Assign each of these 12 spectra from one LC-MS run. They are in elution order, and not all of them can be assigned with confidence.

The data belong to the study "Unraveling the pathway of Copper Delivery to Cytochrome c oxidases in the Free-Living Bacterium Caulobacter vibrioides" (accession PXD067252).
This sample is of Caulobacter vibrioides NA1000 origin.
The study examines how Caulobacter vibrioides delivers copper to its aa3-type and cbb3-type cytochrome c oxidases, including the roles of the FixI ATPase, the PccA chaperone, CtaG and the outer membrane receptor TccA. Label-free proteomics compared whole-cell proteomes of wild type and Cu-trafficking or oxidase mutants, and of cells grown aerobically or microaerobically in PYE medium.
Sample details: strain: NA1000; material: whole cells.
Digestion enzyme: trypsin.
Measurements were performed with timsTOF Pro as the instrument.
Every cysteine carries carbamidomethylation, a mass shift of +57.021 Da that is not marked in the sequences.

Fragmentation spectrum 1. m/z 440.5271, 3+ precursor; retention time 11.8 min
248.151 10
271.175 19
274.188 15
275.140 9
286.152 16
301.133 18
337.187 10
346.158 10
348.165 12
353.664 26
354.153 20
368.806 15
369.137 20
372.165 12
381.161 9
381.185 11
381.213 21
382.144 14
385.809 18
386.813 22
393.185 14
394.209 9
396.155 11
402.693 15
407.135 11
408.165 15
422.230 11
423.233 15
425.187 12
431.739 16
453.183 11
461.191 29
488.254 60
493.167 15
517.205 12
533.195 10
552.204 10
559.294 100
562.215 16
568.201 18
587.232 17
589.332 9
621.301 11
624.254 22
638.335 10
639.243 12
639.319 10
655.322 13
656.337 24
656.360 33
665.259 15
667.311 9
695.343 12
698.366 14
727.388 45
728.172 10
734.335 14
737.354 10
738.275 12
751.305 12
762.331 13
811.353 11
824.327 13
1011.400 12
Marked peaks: b5 (624.254), y3 (381.213), b3-18 (354.153), b2 (301.133), b10^2 (587.232), b7 (824.327), b3 (372.165), y7 (811.353)
Leading candidate: YHAHDEAN[Deamidated]AYK, 0.65

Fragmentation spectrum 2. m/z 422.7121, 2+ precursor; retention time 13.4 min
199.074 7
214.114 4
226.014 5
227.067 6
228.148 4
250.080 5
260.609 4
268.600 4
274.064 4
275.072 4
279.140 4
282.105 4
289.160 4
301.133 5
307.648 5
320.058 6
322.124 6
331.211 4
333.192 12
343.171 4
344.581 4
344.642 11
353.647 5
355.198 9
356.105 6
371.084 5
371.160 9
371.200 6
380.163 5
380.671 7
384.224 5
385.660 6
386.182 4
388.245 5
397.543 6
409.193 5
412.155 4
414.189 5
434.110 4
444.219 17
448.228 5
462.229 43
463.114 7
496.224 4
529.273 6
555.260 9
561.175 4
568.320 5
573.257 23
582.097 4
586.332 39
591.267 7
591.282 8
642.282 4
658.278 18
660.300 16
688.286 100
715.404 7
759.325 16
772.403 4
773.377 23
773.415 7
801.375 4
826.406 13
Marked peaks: y4 (462.229), y7 (773.377), y5-18 (573.257), y4-18 (444.219), y6 (660.300), y3 (333.192), y5 (591.267), y6-18 (642.282)
Leading candidate: ALS[Dehydrated]EETGR, 0.45 or ALSE[Dehydrated]ETGR, 0.40
From protein: Bifunctional protein PutA (putA, A0A0H3C5Q1); Species: Caulobacter vibrioides

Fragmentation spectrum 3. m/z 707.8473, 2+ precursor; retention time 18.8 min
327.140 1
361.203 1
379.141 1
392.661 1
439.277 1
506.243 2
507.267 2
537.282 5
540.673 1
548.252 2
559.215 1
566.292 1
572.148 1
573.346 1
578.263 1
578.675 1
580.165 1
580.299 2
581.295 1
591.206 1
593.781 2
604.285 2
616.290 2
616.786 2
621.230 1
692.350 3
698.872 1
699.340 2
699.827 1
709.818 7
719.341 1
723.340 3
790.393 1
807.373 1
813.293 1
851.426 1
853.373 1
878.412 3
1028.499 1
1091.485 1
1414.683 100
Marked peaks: parent (1414.683), b5 (537.282), y6 (692.350), y8 (878.412), b7 (723.340), y4 (507.267), parent-17^2 (699.340), y5-17 (604.285), b11-17^2 (548.252), y7 (807.373)
Leading candidate: APRPDAN[Deamidated]ANFGQR, 0.75

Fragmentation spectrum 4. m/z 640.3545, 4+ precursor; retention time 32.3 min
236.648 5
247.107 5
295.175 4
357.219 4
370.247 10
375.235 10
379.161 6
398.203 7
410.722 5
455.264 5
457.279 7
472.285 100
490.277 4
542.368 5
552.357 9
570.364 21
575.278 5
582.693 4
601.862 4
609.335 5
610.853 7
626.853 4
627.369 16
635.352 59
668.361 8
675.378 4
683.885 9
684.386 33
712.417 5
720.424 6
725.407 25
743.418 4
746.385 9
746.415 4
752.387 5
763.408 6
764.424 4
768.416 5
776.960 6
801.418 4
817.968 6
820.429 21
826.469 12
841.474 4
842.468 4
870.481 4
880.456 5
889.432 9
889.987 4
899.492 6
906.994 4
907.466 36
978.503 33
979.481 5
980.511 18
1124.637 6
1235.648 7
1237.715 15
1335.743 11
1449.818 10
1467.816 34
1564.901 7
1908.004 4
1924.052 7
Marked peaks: y4 (472.285), y5 (635.352), y8 (907.466), b15 (1467.816), y9 (978.503), b15-18^2 (725.407), y7 (820.429), b6 (570.364), b17^2 (826.469), b4 (370.247), b15-18 (1449.818), y3 (375.235), y6-17 (746.385), b14^2 (683.885), b6-18 (552.357), b7-17 (668.361), b20 (1924.052), internal-PTAQ (398.203), b13-18^2 (610.853), b5 (457.279), y6 (763.408), b17-17^2 (817.968), a6 (542.368), y4^2 (236.648), y4-17 (455.264), y7^2 (410.722), b19-17^2 (889.987), b14-17^2 (675.378), y3-18 (357.219), b9 (841.474)
Leading candidate: IKGASIN[Deamidated]GVKPTAQTIASGQYPLSR, 0.98
Share of listed intensity explained: 67%; Bonds covered: 13 of 24; From protein: Phosphate-binding protein (CCNA_01583, A0A0H3C9T4); Species: Caulobacter vibrioides

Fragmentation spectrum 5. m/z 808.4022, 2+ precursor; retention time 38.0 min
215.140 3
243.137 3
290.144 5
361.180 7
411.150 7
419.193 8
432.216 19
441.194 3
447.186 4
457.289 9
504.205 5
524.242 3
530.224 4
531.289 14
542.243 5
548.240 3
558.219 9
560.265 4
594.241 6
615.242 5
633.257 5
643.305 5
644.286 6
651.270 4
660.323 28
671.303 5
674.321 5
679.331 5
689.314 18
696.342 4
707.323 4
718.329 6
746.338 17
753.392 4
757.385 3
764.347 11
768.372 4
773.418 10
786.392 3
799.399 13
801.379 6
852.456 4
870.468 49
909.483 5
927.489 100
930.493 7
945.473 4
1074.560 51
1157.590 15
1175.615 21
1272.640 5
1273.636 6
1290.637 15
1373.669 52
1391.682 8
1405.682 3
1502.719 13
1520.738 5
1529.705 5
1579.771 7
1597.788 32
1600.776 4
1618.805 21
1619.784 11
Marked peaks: no assignments
Leading candidate: unassigned

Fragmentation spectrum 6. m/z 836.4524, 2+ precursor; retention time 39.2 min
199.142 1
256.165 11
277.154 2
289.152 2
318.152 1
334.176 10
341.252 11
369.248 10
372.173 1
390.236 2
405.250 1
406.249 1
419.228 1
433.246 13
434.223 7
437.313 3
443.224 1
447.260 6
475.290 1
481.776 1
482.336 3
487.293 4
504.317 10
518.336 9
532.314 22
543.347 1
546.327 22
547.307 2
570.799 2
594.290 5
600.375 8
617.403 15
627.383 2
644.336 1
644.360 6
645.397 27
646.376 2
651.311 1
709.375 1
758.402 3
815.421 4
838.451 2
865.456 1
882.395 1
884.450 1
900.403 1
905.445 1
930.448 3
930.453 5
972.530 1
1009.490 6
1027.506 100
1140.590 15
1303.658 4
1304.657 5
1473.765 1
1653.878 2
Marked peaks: y10 (1027.506), b6 (645.397), b5 (532.314), y11 (1140.590), a6 (617.403), internal-VGIY (433.246), b3 (256.165), a4 (341.252), b4 (369.248), internal-GIY (334.176), a5 (504.317), y4 (434.223), y10-18 (1009.490), y6 (644.360), internal-GIYL (447.260), internal-PN[Deamidated]GNPI (594.290), y12 isotope (1304.657), y9 (930.453), y8 (815.421), internal-IYLP (487.293), y12 (1303.658), y7 (758.402), internal-IY (277.154), internal-IYL (390.236), y11^2 (570.799), b6-18 (627.383), y5 (547.307), b2 (199.142), y14 (1473.765)
Leading candidate: VVGIYLPN[Deamidated]GNPIGTEK, 0.99
Share of listed intensity explained: 80%; Bonds covered: 11 of 15; From protein: Exodeoxyribonuclease III (CCNA_02090, A0A0H3C856); Species: Caulobacter vibrioides

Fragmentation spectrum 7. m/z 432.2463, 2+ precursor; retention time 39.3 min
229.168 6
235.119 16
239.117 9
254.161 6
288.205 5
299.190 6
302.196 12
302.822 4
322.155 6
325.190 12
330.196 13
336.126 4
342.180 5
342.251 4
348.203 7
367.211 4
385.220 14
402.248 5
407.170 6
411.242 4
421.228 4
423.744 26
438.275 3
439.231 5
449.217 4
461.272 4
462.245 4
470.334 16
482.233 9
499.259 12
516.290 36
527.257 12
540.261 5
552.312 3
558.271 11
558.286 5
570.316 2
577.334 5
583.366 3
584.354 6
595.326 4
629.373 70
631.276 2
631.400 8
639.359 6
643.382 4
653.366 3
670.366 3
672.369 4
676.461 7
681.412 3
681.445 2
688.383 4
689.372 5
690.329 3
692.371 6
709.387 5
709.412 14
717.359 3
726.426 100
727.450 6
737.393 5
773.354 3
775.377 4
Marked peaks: y6 (726.426), y5 (629.373), y4 (516.290), b2 (235.119), y3-17 (385.220), b3-18 (330.196), y4-17 (499.259), internal-PLN (325.190), b3 (348.203), internal-PLNN (439.231), y2 (288.205), b6 (689.372), y3 (402.248), b4 (462.245), internal-PLNNL (552.312)
Leading candidate: HPLNNLR, 0.99
Share of listed intensity explained: 51%; Bonds covered: 6 of 6; From protein: Maleylpyruvate isomerase (CCNA_03683, A0A0H3CFM6); Species: Caulobacter vibrioides

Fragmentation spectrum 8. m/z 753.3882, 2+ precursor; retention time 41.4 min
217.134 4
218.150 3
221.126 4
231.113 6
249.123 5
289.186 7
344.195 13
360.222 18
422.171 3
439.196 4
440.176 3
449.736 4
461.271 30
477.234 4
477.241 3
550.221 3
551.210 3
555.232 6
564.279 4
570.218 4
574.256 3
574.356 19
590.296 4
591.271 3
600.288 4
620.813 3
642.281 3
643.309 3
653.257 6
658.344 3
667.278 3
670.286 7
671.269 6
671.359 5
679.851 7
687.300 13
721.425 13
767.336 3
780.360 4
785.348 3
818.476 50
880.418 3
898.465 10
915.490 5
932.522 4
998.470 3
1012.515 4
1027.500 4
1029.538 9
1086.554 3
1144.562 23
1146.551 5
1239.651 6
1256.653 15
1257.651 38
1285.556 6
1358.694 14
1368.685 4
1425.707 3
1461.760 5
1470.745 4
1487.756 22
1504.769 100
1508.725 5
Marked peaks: y8 (818.476), y12 (1257.651), y5 (461.271), y11 (1144.562), y6 (574.356), y4 (360.222), y13 (1358.694), b3-18 (344.195), y7 (721.425), y9-17 (898.465), y10 (1029.538), y3 (289.186), b6-18 (670.286), y13^2 (679.851), b6-17 (671.269), b2-18 (231.113), b10 (1146.551), b2 (249.123), y9 (915.490), a2 (221.126), y11-17^2 (564.279), y9-17^2 (449.736), b4 (477.234), y10-17 (1012.515), b7-18 (767.336), internal-LDNN[Ammonia-loss] (440.176), y2 (218.150), b5 (591.271), b7 (785.348), b5-17 (574.256), y12-17^2 (620.813)
Leading candidate: FTLDNN[Ammonia-loss]PFLTAAAK, 0.70 or FTLDN[Ammonia-loss]NPFLTAAAK, 0.05

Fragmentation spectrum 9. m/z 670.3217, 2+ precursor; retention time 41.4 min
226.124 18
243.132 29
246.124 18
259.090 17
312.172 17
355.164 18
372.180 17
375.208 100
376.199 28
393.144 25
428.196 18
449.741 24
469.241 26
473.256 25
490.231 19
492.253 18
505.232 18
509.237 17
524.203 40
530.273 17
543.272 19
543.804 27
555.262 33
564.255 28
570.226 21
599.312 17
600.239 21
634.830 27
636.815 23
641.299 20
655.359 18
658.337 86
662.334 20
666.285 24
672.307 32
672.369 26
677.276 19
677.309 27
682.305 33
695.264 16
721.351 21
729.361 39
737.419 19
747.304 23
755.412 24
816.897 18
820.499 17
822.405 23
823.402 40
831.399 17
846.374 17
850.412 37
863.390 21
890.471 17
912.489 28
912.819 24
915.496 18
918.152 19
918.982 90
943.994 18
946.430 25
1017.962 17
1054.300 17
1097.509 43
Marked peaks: y3 (375.208), y5 (658.337), y8 (1097.509), b5 (682.305), b2 (243.132), y4-18 (543.272), b3 (372.180)
Leading candidate: LEQ[Deamidated]FYPWPMK, 0.25

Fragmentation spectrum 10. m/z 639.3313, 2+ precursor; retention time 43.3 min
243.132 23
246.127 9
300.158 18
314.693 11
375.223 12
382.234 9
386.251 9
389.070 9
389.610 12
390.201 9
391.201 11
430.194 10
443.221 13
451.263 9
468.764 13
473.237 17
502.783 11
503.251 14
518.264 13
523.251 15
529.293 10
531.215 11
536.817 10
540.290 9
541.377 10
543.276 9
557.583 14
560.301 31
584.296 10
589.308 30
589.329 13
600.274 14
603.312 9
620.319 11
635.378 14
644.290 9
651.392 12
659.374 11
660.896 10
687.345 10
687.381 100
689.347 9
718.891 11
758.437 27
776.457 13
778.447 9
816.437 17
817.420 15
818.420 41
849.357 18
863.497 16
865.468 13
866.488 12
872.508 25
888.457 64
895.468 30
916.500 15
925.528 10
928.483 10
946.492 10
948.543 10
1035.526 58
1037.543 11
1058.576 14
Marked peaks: y7 (888.457), y8 (1035.526), y4 (589.308), b2 (243.132), y6 (817.420), y8^2 (518.264), b4-18 (443.221), b3 (390.201), b6 (689.347)
Leading candidate: LEFAEVN[Deamidated]LWR, 0.50

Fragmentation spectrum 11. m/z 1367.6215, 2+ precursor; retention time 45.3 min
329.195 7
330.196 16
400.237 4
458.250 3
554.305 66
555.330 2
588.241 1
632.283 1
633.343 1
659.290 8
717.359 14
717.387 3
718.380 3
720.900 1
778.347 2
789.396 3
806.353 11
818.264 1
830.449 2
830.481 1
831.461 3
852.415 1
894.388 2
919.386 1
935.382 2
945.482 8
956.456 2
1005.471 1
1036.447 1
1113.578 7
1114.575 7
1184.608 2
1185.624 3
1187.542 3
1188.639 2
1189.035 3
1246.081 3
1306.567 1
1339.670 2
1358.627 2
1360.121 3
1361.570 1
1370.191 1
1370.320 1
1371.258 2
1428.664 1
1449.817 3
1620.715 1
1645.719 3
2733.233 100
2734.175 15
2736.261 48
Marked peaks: y6 (554.305), y7 (717.359), b7 (806.353), y9 (945.482), b6 (659.290), y11 isotope (1114.575), y11 (1113.578), y3 (329.195), y4 (400.237), y23^2 (1246.081), parent-18^2 (1358.627), b8 (935.382), y12 (1184.608), y8 (830.449), b11 (1306.567), y14 (1428.664), b5 (588.241)
Leading candidate: DQICAAFEQ[Deamidated]LEDEAPADLYPGAPGR, 0.80 or DQICAAFEQLEDEAPADLYPGAPGR as its M+1 isotope, 0.15
From protein: Oxygen-dependent coproporphyrinogen-III oxidase (hemF, B8GZX1); Species: Caulobacter vibrioides

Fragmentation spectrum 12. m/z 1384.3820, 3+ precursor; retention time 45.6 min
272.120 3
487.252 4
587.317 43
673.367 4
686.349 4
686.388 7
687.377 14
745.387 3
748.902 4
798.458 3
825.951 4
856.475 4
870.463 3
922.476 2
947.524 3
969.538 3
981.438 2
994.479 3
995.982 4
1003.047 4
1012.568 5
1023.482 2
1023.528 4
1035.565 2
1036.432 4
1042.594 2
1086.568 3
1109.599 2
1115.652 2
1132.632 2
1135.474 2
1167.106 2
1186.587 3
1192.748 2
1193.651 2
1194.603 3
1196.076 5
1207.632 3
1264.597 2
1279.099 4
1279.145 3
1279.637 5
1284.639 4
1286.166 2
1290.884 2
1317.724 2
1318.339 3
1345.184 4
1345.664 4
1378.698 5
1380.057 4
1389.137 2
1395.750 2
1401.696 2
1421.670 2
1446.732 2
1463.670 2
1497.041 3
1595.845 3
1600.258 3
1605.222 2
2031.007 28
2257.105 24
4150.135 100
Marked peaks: parent (4150.135), y5 (587.317), y18 (2031.007), y20 (2257.105), y6 (686.388), y8 (856.475), y21^2 (1186.587), b18^2 (947.524), y10 (1132.632), b10 (1042.594)
Leading candidate: SIVANLNTTKPDQLVLADPEPPAYDPEELYGIVPTDVR as its M+1 isotope, 0.30 or SIVANLNTTKPDQ[Deamidated]LVLADPEPPAYDPEELYGIVPTDVR, 0.25